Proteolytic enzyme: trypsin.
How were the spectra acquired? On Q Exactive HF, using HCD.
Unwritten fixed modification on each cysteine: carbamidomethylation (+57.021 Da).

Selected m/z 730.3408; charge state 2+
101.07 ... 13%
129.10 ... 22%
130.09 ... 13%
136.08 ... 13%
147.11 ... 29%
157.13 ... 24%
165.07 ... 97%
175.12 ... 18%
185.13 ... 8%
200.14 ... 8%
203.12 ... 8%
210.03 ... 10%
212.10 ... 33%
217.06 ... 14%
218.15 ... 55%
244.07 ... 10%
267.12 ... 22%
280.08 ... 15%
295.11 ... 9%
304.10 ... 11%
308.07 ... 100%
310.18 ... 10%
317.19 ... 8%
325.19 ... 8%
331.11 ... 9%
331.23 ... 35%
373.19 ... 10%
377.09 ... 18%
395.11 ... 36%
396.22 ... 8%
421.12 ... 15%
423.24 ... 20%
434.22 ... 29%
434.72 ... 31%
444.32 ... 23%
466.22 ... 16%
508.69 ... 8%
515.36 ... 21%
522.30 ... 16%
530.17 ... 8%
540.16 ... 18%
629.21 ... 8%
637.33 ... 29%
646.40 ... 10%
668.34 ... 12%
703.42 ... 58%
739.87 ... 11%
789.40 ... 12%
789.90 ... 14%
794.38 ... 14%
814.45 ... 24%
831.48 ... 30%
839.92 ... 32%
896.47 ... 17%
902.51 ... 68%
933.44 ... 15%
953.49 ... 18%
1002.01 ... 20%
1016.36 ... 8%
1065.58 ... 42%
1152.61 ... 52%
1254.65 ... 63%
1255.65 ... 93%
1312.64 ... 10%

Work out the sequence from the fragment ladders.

The precursor appears at m/z 730.3408 with charge 2+; its neutral mass is 1458.667 Da.

y series, read from the C-terminus, beginning at water plus a proton (19.018):
y1 147.11: +128.09 = K
y2 218.15: +71.04 = A
y3 331.23: +113.08 = L/I
y4 444.32: +113.09 = L/I
y5 515.36: +71.04 = A
y6 646.40: +131.04 = M
y7 703.42: +57.02 = G
y8 831.48: +128.06 = Q
y9 902.51: +71.03 = A
y10 1065.58: +163.07 = Y
y11 1152.61: +87.03 = S
y12 1312.64: +160.03 = C(+57.02)
Last y -> MH+ (whole peptide): 147.03 = M(+15.99)

b-ion ladder, read starting at the N-terminus, from a single proton (1.007):
b2 308.07: +307.06 = a gap that fits C(+57.02) + M(+15.99) (order open)
b3 395.11: +87.04 = S
b5 629.21: +234.10 = a gap that fits A + Y, or F + S, or H + P (order open)
b? 1016.36: +387.15 = a gap that this step does not resolve

Result: M(+15.99)CSYAQGMALIAK, 1458.667 Da (calculated). The masses do not tell L from I, so that choice is not read from the ladders.

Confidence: 99%
Marked peaks:
147.11	y1
218.15	y2
331.23	y3
444.32	y4
515.36	y5
646.40	y6
703.42	y7
831.48	y8
902.51	y9
1065.58	y10
1152.61	y11
1312.64	y12
308.07	b2
395.11	b3
629.21	b5
1016.36	b9
129.10	y1-H2O
130.09	y1-NH3
200.14	y2-H2O
814.45	y8-NH3
244.07	b2-CH4SO
331.11	b3-CH4SO
377.09	b3-H2O
540.16	b4-H2O
280.08	a2
157.13	int(AL-CO)
185.13	int(AL)
373.19	int(GMAL)
101.07	immonium Q
136.08	immonium Y